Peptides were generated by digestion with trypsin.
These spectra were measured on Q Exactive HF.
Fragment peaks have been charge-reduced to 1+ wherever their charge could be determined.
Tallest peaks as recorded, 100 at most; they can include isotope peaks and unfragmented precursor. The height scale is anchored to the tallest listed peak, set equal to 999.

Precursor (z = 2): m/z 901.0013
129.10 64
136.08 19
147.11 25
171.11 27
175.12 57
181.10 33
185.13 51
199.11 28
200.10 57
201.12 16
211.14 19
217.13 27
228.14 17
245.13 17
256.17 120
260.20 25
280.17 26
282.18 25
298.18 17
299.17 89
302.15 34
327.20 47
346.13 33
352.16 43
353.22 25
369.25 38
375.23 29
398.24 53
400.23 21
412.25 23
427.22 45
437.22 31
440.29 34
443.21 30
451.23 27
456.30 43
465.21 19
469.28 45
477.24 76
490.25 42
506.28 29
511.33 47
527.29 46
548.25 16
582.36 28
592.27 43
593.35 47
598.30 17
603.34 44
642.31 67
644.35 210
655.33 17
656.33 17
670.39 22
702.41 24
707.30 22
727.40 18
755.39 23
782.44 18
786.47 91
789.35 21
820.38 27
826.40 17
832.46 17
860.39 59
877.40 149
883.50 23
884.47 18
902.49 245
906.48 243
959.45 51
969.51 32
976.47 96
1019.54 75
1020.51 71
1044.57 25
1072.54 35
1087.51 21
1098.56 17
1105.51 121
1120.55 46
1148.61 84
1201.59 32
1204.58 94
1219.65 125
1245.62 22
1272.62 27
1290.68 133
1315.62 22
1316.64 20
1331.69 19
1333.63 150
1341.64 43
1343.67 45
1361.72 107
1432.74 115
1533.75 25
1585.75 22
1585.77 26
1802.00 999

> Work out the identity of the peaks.
y1 +R 175.12
y4 +PLA 456.30
y5 +H 593.35
y8 +PSE 906.48
y10 +EL 1148.61
y11 +A 1219.65
y12 +A 1290.68
y13 +A 1361.72
b2 +AL 185.13
b3 +A 256.17
b4 +L 369.25
b5 +A 440.29
b6 +A 511.33
b7 +A 582.36
b9 +AE 782.44
int. LPS-H2O 280.17
int. PLA 282.18
int. LPS 298.18
int. ALAA 327.20
int. ELPS 427.22
int. EHPL 477.24

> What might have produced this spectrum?
ALALAAAAELPSEHPLAR 99%

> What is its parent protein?
Cation-transporting P-type ATPase J (ctpJ, A0ABY3ZBT7), residues 398 to 415.

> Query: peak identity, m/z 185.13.
The signal at m/z 185.13 is annotated b2: the first 2 residues (AL), charge 1+.

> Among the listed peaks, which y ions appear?
y1, y4, y5, y8, y10, y11, y12 and y13.